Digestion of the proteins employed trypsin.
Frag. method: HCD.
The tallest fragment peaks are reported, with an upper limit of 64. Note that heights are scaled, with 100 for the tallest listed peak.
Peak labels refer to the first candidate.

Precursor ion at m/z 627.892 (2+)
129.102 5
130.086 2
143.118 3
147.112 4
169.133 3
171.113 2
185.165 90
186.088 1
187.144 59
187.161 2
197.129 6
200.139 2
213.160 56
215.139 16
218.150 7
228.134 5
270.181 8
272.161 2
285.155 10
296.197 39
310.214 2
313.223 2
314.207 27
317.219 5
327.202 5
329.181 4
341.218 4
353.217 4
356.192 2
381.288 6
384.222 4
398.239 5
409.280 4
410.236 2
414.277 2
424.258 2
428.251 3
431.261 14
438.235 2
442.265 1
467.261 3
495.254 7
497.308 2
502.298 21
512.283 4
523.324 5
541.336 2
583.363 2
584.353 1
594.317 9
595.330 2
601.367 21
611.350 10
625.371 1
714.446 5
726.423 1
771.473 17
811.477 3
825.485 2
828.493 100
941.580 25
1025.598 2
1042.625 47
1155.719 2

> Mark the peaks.
147.112 → y1
218.150 → y2
317.219 → y3
431.261 → y4
502.298 → y5
601.367 → y6
714.446 → y7
771.473 → y8
828.493 → y9
941.580 → y10
1042.625 → y11
1155.719 → y12
213.160 → b2
314.207 → b3
541.336 → b6
129.102 → y1-H2O
130.086 → y1-NH3
200.139 → y2-H2O
1025.598 → y11-NH3
296.197 → b3-H2O
409.280 → b4-H2O
523.324 → b6-H2O
185.165 → a2
143.118 → internal IG-CO
171.113 → internal IG
186.088 → internal AN
187.144 → internal IT-CO
197.129 → internal IT-H2O
215.139 → internal IT
228.134 → internal IGG
270.181 → internal GIV
272.161 → internal TIG
285.155 → internal VAN
327.202 → internal GGIV
329.181 → internal TIGG
341.218 → internal IGGI
356.192 → internal ANVA
384.222 → internal VANV
398.239 → internal IVAN

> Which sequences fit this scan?
VITIGGIVANVAK, probability 0.99

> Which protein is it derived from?
Preprotein translocase, yajc subunit (CD630_28010, Q183N6), residues 48 to 60.

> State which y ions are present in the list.
y1, y2, y3, y4, y5, y6, y7, y8, y9, y10, y11 and y12.